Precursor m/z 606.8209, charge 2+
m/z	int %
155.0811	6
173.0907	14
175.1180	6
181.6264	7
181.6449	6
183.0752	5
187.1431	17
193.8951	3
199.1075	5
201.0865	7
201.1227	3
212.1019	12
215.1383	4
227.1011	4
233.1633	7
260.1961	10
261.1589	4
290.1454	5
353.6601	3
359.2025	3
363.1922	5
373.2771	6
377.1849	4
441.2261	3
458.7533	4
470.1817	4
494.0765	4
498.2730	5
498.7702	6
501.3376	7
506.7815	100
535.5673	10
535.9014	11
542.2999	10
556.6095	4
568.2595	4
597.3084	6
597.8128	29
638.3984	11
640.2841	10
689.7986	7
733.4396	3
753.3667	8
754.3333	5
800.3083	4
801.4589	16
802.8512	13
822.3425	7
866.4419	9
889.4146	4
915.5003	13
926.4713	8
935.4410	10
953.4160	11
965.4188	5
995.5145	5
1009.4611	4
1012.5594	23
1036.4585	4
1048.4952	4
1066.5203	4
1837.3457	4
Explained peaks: 260.20 (y(2)) | 373.28 (y(3)) | 501.34 (y(4)) | 638.40 (y(5)) | 801.46 (y(6)) | 915.50 (y(7)) | 1012.56 (y(8)) | 506.78 (y(8)(2+)) | 542.30 (y(9)(2+)) | 201.09 (b(2)) | 1066.52 (b(9)) | 498.27 (y(8)-17(2+)) | 183.08 (b(2)-18) | 822.34 (b(7)-18) | 935.44 (b(8)-18) | 173.09 (a(2)) | 597.81 (parent-18(2+)) | 212.10 (int PN) | 640.28 (int PNYHQ) | 753.37 (int PNYHQI) | 498.77 (y(8)-17(2+) iso1)
Best match: EAPNYHQIIK, 99%
Modified residues: none | Molecular formula: C55H85N15O16 | Precursor error: -2.2 ppm | Bonds covered: 9 of 9 | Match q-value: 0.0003 | Organism: Saccharomyces cerevisiae | Stretches of unproven order: none

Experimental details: Taxonomy: Saccharomyces cerevisiae. The study asks which proteins, especially retromer cargoes, accumulate in the vacuole when the retromer subunit Vps35 is missing. Vacuoles were isolated from wild-type and vps35 deletion budding yeast grown to stationary phase and compared by label-free proteomics. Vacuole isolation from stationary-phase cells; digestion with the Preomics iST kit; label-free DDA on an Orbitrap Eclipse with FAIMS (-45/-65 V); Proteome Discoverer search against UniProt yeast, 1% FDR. The digest was prepared with trypsin. Acquired on Orbitrap Eclipse with HCD.